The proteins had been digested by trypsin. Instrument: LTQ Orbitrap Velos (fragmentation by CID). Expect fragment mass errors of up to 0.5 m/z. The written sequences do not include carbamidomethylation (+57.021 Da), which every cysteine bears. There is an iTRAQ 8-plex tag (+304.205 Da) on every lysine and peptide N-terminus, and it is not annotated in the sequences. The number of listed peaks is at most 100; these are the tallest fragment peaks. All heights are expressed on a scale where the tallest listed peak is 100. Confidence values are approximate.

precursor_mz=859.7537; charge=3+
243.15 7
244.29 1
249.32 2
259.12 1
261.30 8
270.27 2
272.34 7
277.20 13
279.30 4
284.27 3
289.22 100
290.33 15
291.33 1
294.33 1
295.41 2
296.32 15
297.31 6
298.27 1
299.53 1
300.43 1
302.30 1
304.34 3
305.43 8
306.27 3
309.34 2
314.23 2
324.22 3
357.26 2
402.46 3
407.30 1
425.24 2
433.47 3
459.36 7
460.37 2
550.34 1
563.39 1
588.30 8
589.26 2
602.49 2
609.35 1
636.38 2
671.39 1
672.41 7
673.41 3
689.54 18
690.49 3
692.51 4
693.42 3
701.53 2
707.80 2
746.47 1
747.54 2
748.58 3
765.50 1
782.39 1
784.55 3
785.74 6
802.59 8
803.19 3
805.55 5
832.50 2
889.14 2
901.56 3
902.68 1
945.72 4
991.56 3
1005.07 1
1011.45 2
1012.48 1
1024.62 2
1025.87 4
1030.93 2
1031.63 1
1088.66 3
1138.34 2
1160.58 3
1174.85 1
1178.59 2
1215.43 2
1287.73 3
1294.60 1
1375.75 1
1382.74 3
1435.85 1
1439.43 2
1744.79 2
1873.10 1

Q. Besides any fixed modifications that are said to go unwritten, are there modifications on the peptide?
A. Yes, report oxidation on M7.

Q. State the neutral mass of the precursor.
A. 2576.239 Da, calculated as (m/z − 1.00728) × 3.

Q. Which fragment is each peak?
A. y2-NH3+ at 272.34, y2+ at 289.22, y3+ at 402.46, b1+ at 433.47, y4+ at 459.36, y4+ 13C at 460.37, y6-NH3+ at 672.41, y6-NH3+ 13C at 673.41, y6+ at 689.54, y6+ 13C at 690.49, y7+ at 802.59, y8+ at 901.56, y8+ 13C at 902.68, b16++ at 1088.66, b8+ at 1287.73

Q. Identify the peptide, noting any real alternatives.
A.
  QGDENYM[Oxidation]EFLEVLTEGLNR, 99%

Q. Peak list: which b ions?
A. b1, b8 and b16.

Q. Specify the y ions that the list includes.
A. y2, y3, y4, y6, y7 and y8.

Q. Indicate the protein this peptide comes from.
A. Solute carrier family 12 member 7 (Slc12a7, Q5RK27, Rattus norvegicus), residues 1049 to 1067.